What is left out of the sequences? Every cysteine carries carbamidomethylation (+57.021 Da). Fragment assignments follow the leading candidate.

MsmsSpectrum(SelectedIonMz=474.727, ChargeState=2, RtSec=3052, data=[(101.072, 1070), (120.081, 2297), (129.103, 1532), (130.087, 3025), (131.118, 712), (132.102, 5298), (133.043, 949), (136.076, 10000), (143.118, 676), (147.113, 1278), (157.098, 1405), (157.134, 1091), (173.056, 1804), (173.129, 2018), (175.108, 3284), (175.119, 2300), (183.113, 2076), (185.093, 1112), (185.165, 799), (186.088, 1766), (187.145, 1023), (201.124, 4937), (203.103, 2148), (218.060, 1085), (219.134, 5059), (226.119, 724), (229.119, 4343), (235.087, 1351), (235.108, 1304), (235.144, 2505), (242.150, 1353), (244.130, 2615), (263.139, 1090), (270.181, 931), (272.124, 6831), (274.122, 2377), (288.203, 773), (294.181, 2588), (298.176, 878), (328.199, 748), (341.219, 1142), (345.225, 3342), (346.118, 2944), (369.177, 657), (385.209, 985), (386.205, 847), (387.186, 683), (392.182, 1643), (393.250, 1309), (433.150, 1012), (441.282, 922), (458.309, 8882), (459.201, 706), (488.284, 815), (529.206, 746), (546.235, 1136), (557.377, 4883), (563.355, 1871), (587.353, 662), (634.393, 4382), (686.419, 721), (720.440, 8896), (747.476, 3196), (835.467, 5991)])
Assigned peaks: 132.102 is y1+ | 219.134 is y2+ | 173.056 is b2+ | 272.124 is b3+ | 385.209 is b4+ | 201.124 is y2-H2O+ | 386.205 is y4-H2O+ | 387.186 is y4-NH3+ | 546.235 is y5-H2O+ | 244.130 is a3+ | 270.181 is int. GVL | 346.118 is int. CGQ | 433.150 is int. CGQS | 459.201 is int. LCGQ | 101.072 is imm(Q) | 133.043 is imm(C(cam))
Rank 1: DGVLCGQSL
Match probability: 0.99
Mods: only the fixed ones
Calculated monoisotopic mass: 947.4382 Da
Share of listed intensity explained: 26%
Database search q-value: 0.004
Peptide ends: one end was not made by the enzyme

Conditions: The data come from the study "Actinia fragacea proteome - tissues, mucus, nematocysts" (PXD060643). Sample species: Actinia fragacea. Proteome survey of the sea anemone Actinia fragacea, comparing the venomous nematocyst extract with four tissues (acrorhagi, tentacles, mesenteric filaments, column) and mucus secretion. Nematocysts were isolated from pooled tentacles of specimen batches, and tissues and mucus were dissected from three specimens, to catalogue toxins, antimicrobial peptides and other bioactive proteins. Sample details: extract: SDT buffer protein extract, trypsin digest. The peptides result from digestion with trypsin. Acquisition: HCD on Q Exactive HF.